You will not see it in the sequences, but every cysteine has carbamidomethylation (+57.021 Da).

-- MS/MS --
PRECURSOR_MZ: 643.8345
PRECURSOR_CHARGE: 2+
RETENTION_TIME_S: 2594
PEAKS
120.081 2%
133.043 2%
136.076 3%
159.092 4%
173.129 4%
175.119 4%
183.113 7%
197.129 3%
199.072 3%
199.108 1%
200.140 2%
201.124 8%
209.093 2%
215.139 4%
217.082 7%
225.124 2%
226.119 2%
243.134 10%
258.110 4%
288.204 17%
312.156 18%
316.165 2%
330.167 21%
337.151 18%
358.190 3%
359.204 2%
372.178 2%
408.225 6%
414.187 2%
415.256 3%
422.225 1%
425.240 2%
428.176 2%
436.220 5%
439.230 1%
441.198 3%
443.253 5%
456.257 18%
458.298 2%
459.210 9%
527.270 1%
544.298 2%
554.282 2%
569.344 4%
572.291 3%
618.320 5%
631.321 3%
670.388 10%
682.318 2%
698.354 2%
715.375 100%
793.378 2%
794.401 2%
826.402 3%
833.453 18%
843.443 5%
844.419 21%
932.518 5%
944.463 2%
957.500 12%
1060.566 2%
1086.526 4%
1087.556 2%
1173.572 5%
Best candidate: LSELEPGTGDLR (99%)
Mods: none
Molecular formula: C54H91N15O21
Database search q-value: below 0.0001
Source protein: Epiplakin (EPPK1, P58107)
Peak identities: 173.129 [a_2] | 175.119 [y_1] | 183.113 [b_2-H2O] | 199.072 [int(SE-H2O)] | 201.124 [b_2] | 215.139 [int(EL-CO)] | 217.082 [int(SE)] | 225.124 [int(EL-H2O)] | 243.134 [int(EL)] | 288.204 [y_2] | 312.156 [b_3-H2O] | 330.167 [b_3] | 358.190 [y_7++] | 372.178 [int(ELE)] | 415.256 [a_4] | 425.240 [b_4-H2O] | 428.176 [int(PGTGD)] | 443.253 [b_4] | 459.210 [int(SELE)] | 544.298 [a_5] | 554.282 [b_5-H2O] | 572.291 [b_5] | 618.320 [y_6] | 698.354 [y_7-NH3] | 715.375 [y_7] | 826.402 [y_8-H2O] | 844.419 [y_8] | 957.500 [y_9] | 1173.572 [y_11]
Probably co-isolated: EPQVYTLPPSR (2+), giving 359.204 [y_3] | 456.257 [y_4] | 569.344 [y_5] | 670.388 [y_6] | 833.453 [y_7] | 932.518 [y_8]

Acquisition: The origin of the sample is Homo sapiens. Experimental condition: material: skin. Proteolysis was carried out with trypsin. Instrument: Orbitrap Exploris 480; fragmentation: HCD.